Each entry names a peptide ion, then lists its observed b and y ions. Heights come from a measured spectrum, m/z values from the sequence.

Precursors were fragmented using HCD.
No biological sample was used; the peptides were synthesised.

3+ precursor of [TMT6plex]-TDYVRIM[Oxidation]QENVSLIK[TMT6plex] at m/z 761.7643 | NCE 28
376.276 999 y1
446.245 999 b2
489.360 500 y2
689.476 999 y4
919.524 500 y13++

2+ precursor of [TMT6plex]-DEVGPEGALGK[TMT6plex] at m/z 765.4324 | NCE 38
345.197 659 b1
376.276 250 y1
433.297 539 y2
450.771 10 y7++
474.240 999 b2
546.381 240 y3
573.308 370 b3
617.418 80 y4
630.330 260 b4
674.440 250 y5
727.382 20 b5
803.482 40 y6
856.425 120 b6
900.535 170 y7
913.446 90 b7
957.557 330 y8
984.484 130 b8
1056.625 90 y9
1097.568 70 b9
1154.589 30 b10
1185.668 60 y10

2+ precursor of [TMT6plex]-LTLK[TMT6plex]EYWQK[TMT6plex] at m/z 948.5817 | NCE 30
343.254 460 b1
376.276 999 y1
444.302 220 b2
504.334 230 y2
557.386 240 b3
670.392 110 y6++
690.414 270 y3
696.918 90 b7++
726.934 100 y7++
760.948 220 b8++
777.458 450 y8++
853.477 390 y4
914.644 270 b4
982.520 290 y5
1043.687 390 b5
1206.750 240 b6
1339.777 290 y6
1392.829 190 b7
1452.861 180 y7
1520.888 220 b8
1553.909 270 y8

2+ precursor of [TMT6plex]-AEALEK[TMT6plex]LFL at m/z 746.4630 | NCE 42
132.102 10 y1
279.170 40 y2
301.207 599 b1
430.250 999 b2
501.287 949 b3
550.839 819 b6++
607.381 360 b7++
614.371 669 b4
680.916 150 b8++
743.414 809 b5
749.512 280 y4
878.555 180 y5
991.639 80 y6
1062.676 90 y7
1191.719 80 y8

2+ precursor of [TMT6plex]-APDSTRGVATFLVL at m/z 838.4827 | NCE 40
132.102 40 y1
231.170 220 y2
301.207 999 b1
457.748 40 b7++
507.283 60 b8++
513.287 659 b3
542.801 130 b9++
593.325 519 b10++
600.319 100 b4
666.859 779 b11++
701.367 130 b5
723.401 470 b12++
772.935 60 b13++
857.468 60 b6
1163.678 529 y11
1185.642 80 b10
1332.711 140 b11
1375.758 280 y13
1445.795 60 b12

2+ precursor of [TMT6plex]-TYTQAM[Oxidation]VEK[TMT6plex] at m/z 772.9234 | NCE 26
331.218 659 b1
376.276 999 y1
494.281 599 b2
505.318 539 y2
595.329 430 b3
604.387 310 y3
723.387 519 b4
751.422 509 y4
794.425 440 b5
822.459 370 y5
941.460 300 b6
950.518 300 y6
1040.528 270 b7
1051.566 310 y7
1169.571 619 b8
1214.629 450 y8

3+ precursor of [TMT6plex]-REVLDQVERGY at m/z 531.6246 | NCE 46
182.081 140 y1
193.639 140 b1++
239.103 70 y2
258.161 250 b2++
307.695 90 b3++
364.237 50 b4++
386.271 80 b1
395.204 160 y3
421.750 999 b5++
485.780 300 b6++
515.314 60 b2
524.246 200 y4
535.314 30 b7++
599.835 40 b8++
614.382 70 b3
623.315 190 y5
727.466 30 b4
751.373 250 y6
842.493 200 b5
866.400 140 y7
970.552 80 b6
979.484 60 y8
1078.553 20 y9
1207.595 20 y10

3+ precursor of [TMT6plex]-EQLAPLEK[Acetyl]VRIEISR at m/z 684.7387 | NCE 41
175.119 929 y1
262.151 150 y2
359.213 480 b1
375.235 300 y3
487.271 859 b2
504.278 150 y4
521.822 230 y8++
600.355 799 b3
617.362 270 y5
671.393 999 b4
691.412 230 y11++
726.930 140 y12++
783.472 110 y13++
839.490 230 b12++
847.502 130 y14++
881.529 120 b6
939.549 180 b14++
1010.572 150 b7
1435.847 90 b10

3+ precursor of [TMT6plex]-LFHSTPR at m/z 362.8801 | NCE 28
175.119 120 y1
272.172 180 y2
299.159 110 y5++
314.194 200 b3++
343.254 519 b1
357.710 80 b4++
372.693 20 y6++
373.219 160 y3
408.234 20 b5++
456.761 20 b6++
460.251 779 y4
490.323 999 b2
597.310 60 y5
627.382 30 b3
744.379 10 y6

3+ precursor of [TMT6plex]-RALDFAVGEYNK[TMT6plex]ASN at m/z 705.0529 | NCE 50
133.061 70 y1
193.639 90 b1++
220.093 20 y2
229.158 50 b2++
285.700 40 b3++
343.213 999 b4++
386.271 80 b1
416.748 100 b5++
452.266 70 b6++
457.308 30 b2
501.800 10 b7++
530.311 20 b8++
570.393 40 b3
648.388 10 y4
685.419 220 b4
832.488 50 b5
903.525 30 b6